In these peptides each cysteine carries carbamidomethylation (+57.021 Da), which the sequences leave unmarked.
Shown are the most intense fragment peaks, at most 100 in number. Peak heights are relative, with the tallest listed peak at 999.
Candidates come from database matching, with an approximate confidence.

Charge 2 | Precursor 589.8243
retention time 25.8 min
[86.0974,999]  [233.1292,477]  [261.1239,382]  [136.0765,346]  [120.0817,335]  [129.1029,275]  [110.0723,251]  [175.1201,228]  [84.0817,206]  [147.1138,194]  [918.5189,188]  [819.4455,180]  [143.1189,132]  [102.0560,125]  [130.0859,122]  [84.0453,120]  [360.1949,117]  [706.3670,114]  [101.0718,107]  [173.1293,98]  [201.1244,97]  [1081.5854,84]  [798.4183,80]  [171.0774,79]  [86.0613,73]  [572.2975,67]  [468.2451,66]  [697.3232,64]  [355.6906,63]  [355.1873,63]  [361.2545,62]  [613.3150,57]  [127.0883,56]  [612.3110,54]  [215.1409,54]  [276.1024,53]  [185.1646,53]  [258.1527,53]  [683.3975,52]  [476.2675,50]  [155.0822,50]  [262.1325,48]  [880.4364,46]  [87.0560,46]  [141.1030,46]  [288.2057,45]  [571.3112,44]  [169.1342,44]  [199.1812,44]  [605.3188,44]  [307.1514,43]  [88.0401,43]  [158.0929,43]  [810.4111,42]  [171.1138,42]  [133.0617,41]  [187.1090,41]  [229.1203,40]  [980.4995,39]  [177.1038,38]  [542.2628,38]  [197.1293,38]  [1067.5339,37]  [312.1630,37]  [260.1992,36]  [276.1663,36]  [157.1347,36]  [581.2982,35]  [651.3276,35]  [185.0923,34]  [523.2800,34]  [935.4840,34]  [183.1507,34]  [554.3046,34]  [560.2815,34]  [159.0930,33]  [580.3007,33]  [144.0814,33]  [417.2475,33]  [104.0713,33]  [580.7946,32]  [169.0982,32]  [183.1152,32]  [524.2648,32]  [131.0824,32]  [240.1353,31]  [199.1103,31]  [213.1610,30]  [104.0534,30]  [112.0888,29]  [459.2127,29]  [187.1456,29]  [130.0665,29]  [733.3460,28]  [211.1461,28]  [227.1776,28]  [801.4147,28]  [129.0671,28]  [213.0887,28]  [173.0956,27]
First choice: PYVLTEDTLK
Reliability: very strong
Other possibilities: none
Elemental formula: C54H87N11O18
Theoretical neutral mass: 1177.6231 Da
Precursor mass error: +9.3 ppm
Backbone bonds with an ion: 7 of 9
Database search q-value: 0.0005
Species: Homo sapiens
Observed mass: 1177.634 Da
Specificity: one end was not made by the enzyme
What each peak is:
147.1138: y1
260.1992: y2
605.3188: y5
706.3670: y6
819.4455: y7
918.5189: y8
1081.5854: y9
261.1239: b2
360.1949: b3
129.1029: y1-H2O
130.0859: y1-NH3
233.1292: a2
459.2127: internal-LTED
84.0453: imm(E-H2O)
84.0817: imm(K-NH3)
86.0974: imm(L/I)
88.0401: imm(D)
102.0560: imm(E)
136.0765: imm(Y)

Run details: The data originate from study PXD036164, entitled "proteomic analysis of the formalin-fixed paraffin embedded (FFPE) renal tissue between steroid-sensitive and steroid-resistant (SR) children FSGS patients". The sample is from Homo sapiens. Conditions of this sample: material: kidney biopsy, formalin-fixed paraffin-embedded; clinical group: focal segmental glomerulosclerosis (children). Cleaved with trypsin. Recorded with HCD fragmentation (instrument: Q Exactive HF).